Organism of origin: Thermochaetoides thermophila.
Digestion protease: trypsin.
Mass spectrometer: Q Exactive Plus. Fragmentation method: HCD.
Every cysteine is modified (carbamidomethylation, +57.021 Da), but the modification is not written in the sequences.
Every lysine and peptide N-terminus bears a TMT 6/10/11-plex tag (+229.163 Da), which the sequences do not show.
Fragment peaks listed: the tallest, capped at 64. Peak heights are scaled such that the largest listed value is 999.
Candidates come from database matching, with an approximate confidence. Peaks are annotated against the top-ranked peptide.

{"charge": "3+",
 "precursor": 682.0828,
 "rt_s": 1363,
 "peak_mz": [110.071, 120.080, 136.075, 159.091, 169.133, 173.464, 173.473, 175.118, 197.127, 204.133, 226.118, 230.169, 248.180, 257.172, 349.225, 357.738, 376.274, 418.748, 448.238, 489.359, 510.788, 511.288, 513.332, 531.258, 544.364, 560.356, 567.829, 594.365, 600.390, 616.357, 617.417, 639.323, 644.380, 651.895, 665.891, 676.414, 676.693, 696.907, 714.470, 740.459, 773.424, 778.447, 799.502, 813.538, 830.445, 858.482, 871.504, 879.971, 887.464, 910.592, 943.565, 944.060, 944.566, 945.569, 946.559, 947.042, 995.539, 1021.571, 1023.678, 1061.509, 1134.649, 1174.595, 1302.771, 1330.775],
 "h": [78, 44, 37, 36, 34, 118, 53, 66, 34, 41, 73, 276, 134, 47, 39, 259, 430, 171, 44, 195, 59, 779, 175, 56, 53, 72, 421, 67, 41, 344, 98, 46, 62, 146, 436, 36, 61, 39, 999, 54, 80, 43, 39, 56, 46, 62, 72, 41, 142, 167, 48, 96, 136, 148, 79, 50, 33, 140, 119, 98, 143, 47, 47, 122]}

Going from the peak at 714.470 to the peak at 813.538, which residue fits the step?
The gap amounts to 99.068; the matching residue is valine (V) at residue mass 99.068.

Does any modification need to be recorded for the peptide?
Yes (dioxidation on W1).

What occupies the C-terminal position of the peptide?
K = lysine.

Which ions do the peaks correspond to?
m/z 159.09: imm. W
m/z 169.13: int. PV-CO
m/z 197.13: int. PV
m/z 226.12: int. PQ
m/z 230.17: cleaved tag
m/z 349.23: y4-NH3++
m/z 357.74: y4++
m/z 376.27: y1
m/z 448.24: b1
m/z 489.36: y2
m/z 511.29: b4++
m/z 567.83: b5++
m/z 600.39: y3-NH3
m/z 616.36: b6++
m/z 617.42: y3
m/z 665.89: b7++
m/z 676.41: precursor-NH3+++
m/z 714.47: y4
m/z 778.45: b9++
m/z 813.54: y5
m/z 910.59: y6
m/z 1021.57: b4
m/z 1023.68: y7
m/z 1134.65: b5
m/z 1330.78: b7

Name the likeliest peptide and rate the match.
W[+31.9898]KTDLPVPQLK, 0.90

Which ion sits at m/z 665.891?
The signal at m/z 665.891 corresponds to b7++, namely the first 7 residues (WKTDLPV), charge 2+.